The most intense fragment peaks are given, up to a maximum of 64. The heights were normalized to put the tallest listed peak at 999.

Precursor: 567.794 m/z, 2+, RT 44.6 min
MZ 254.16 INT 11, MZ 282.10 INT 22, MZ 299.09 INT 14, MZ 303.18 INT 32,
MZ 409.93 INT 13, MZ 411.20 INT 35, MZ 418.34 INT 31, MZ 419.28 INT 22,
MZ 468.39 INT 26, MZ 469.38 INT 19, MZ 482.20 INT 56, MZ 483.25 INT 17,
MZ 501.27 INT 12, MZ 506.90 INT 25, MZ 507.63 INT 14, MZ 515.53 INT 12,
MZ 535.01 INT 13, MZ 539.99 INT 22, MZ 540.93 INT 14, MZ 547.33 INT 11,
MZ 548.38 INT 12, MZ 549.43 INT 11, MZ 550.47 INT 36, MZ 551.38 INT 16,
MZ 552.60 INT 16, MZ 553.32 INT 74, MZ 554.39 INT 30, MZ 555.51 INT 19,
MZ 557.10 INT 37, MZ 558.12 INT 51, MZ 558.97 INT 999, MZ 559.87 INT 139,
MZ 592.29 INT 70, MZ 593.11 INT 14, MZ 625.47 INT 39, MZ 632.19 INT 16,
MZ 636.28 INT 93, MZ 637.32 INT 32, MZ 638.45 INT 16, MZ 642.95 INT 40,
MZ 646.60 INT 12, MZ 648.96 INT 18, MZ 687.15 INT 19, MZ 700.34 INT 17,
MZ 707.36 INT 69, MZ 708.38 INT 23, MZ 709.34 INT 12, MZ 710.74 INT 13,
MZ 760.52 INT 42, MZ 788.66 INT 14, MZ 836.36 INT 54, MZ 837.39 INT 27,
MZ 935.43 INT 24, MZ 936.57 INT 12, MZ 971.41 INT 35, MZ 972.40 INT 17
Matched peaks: 303.18 = y3; 418.34 = y4; 636.28 = y6; 707.36 = y7; 836.36 = y8; 935.43 = y9; 468.39 = y9(2+); 282.10 = b3-NH3; 411.20 = b4-NH3; 482.20 = b5-NH3; 553.32 = b6-NH3; 971.41 = b10-NH3; 558.97 = prec-H2O(2+); 483.25 = b5-NH3 isotope; 554.39 = b6-NH3 isotope; 637.32 = y6 isotope; 708.38 = y7 isotope; 837.39 = y8 isotope; 936.57 = y9 isotope; 972.40 = b10-NH3 isotope
Candidate: QAVEAAFDGVK
P(correct): 0.99
Modified residues: none | Theoretical neutral mass: 1133.5717 Da | Matched intensity: 66% | Backbone bonds with an ion: 6 of 10 | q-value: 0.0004 | Precursor neutral mass: 1133.573 Da | Order not fixed by the main ion series: Q1-A2, A6-F7, G9-K11

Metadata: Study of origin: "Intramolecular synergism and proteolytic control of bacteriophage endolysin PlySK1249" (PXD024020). The study's record names Streptococcus agalactiae FSL S3-026 and Streptococcus dysgalactiae subsp. equisimilis SK1249. The study examines how the multidomain architecture of the Streptococcus dysgalactiae phage endolysin PlySK1249 (amidase, LysM binding and CHAP endopeptidase domains) contributes to lysis and how host cell wall proteases cleave it. LC-MS/MS was used for three purposes: peptidoglycan digests from the full enzyme and truncated constructs, gel bands of proteolysed endolysin, and size-exclusion fractions of a cell wall protein extract, to identify the proteases. The protease used was trypsin. Fragment m/z values are accurate only to about 0.5.